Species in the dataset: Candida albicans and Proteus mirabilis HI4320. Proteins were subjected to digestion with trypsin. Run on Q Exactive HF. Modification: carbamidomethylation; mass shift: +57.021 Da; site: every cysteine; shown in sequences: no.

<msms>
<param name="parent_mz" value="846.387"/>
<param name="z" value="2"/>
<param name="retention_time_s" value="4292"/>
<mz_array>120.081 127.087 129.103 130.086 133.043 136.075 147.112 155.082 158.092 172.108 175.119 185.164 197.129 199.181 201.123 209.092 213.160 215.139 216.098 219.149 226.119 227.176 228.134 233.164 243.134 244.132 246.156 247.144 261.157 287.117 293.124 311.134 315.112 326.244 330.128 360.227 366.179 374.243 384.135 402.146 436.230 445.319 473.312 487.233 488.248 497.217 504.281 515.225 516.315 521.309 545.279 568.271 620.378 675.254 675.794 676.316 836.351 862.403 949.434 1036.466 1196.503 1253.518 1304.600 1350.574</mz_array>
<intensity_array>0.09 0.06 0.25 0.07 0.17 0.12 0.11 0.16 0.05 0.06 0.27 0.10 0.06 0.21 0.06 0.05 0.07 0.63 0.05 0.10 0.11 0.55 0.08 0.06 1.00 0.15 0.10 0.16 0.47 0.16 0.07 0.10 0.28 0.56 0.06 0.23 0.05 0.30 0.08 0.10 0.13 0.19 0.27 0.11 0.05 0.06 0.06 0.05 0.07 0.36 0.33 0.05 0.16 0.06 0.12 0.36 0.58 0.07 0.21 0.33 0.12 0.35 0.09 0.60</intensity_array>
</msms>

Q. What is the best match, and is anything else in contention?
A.
1. IEVPGCSLCMGNQAR: 99%

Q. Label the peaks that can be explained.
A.
243.134  b2
215.139  a2
1350.574  y12
836.351  y7
676.316  y6
1253.518  y11
545.279  y5
1036.466  y9
315.112  internal-PGC
175.119  y1
949.434  y8
133.043  imm. C(cam)
155.082  internal-PG
675.794  y12²⁺
1196.503  y10
402.146  internal-PGCS
246.156  y2
127.087  internal-PG-CO
201.123  internal-SL
675.254  internal-PGCSLC
197.129  internal-VP
515.225  internal-PGCSL
158.092  y1-NH3

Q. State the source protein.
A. Aconitate hydratase B (acnB, B4F0Y3, Proteus mirabilis), residues 764 to 778.

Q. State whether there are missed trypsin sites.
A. No missed sites.

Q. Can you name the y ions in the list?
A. y1, y2, y5, y6, y7, y8, y9, y10, y11 and y12.